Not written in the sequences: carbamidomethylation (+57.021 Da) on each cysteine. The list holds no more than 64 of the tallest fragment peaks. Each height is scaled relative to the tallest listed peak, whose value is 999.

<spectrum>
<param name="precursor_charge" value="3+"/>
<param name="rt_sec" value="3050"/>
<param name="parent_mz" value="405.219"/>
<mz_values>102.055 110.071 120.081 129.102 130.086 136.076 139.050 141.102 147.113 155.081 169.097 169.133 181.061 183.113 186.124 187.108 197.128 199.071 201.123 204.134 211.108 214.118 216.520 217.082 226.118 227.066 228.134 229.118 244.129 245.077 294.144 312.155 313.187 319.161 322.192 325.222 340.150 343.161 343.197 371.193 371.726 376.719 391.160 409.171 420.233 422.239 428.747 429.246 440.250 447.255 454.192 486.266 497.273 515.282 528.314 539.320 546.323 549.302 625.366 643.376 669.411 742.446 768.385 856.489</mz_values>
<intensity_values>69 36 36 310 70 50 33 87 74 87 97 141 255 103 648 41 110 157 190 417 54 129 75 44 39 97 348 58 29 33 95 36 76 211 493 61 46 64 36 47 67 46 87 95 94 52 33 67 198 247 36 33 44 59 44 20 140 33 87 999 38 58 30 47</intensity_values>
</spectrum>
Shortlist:
1) EDLNVPVKDGK, 99%
Modified residues: none
Chemical formula: C52H88N14O19
Matched intensity: 77%
Bonds covered: 9 of 10
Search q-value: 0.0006
Observed mass: 1212.635 Da
Order taken from the database: E1-D2
Annotation:
mz,ion
643.376,y6
186.124,y2-H2O
322.192,y6++
204.134,y2
228.134,int LN
129.102,y1-H2O
447.255,y4
319.161,y3
440.250,int PVKD
201.123,int DL-CO
169.133,int VP-CO
546.323,y5
214.118,int NV
197.128,int VP
227.066,b2-H2O
420.233,y8-NH3++
625.366,y6-H2O
313.187,y6-H2O++
147.113,y1
130.086,y1-NH3
102.055,a1
371.726,y7++
429.246,y4-H2O
343.161,int DLN
325.222,int PVK
742.446,y7
229.118,int DL
856.489,y8
340.150,b3-H2O
217.082,a2
497.273,int PVKDG
528.314,y5-H2O
187.108,y2-NH3
454.192,b4-H2O
343.197,int VKD
428.747,y8++
245.077,b2
244.129,int KD

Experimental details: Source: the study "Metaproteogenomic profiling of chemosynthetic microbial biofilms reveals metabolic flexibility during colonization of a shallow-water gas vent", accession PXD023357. Sample conditions: organism: microbial mat metagenome (Epsilon- and Gammaproteobacteria); material: filamentous microbial biofilm; setting: shallow-water marine gas vent, about 3 m depth; extract: total protein, Laemmli buffer and urea, in-gel trypsin digest; method: label-free nanoLC-MS/MS, C18, Q Exactive HF, data-dependent acquisition. The sample was digested using trypsin.